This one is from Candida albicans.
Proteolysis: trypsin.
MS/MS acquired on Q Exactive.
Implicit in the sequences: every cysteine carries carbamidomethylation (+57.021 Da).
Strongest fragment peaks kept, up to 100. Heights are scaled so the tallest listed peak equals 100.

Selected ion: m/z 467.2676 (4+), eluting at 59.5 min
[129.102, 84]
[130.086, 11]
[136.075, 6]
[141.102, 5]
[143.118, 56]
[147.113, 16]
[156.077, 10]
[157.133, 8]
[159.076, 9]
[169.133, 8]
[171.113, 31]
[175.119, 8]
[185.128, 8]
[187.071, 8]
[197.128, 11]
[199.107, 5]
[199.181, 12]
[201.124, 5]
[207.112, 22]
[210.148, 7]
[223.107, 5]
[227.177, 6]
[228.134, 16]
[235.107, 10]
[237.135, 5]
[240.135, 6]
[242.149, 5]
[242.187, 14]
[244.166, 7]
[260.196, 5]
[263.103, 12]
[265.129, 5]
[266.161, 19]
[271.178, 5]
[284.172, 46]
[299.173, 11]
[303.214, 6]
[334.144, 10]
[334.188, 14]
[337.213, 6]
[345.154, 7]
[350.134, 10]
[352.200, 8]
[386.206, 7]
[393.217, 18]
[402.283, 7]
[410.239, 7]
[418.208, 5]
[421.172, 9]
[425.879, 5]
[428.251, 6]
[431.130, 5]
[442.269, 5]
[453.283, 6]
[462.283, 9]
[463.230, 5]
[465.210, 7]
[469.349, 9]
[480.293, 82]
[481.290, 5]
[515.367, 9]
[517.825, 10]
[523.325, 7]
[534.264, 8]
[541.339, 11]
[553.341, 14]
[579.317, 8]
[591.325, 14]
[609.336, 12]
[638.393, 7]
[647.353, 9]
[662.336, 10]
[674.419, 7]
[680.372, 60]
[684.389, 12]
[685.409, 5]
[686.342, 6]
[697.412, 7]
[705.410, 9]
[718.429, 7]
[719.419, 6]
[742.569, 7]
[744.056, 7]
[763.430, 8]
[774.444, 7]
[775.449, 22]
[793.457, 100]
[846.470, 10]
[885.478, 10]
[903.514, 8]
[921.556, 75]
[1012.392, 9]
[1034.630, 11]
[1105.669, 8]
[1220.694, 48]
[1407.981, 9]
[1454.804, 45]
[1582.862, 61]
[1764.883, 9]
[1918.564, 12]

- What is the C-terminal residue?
  Lysine, symbol K.

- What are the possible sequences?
  LGLGASFDALKLAEPVHK (99%)

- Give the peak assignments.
  129.102 (y1-H2O), 130.086 (y1-NH3), 143.118 (a2), 147.113 (y1), 157.133 (internal-AL-CO), 159.076 (internal-AS), 169.133 (internal-PV-CO), 171.113 (b2), 185.128 (internal-AL), 187.071 (internal-DA), 197.128 (internal-PV), 207.112 (internal-SF-CO), 228.134 (internal-GLG), 235.107 (internal-SF), 237.135 (internal-VH), 242.149 (internal-LGA), 242.187 (internal-LK), 263.103 (internal-FD), 266.161 (y2-H2O), 284.172 (y2), 299.173 (internal-GLGA), 334.188 (internal-PVH), 350.134 (internal-SFD), 421.172 (internal-ASFD), 428.251 (internal-DALK), 442.269 (internal-KLAE), 462.283 (y4-H2O), 463.230 (internal-EPVH), 480.293 (y4), 517.825 (y9++), 553.341 (y10++), 591.325 (y5-H2O), 609.336 (y5), 680.372 (y6), 684.389 (y12++), 763.430 (y14++), 775.449 (y7-H2O), 793.457 (y7), 921.556 (y8), 1034.630 (y9), 1105.669 (y10), 1220.694 (y11), 1454.804 (y13)

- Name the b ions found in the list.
  b2.

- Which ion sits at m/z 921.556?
  The peak at m/z 921.556 belongs to y8, i.e. the last 8 residues (KLAEPVHK), charge 1+.

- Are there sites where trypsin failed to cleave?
  Missed sites: 1, after K11.

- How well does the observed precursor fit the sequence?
  The computed m/z is 467.2675; the error is therefore +0.1 ppm.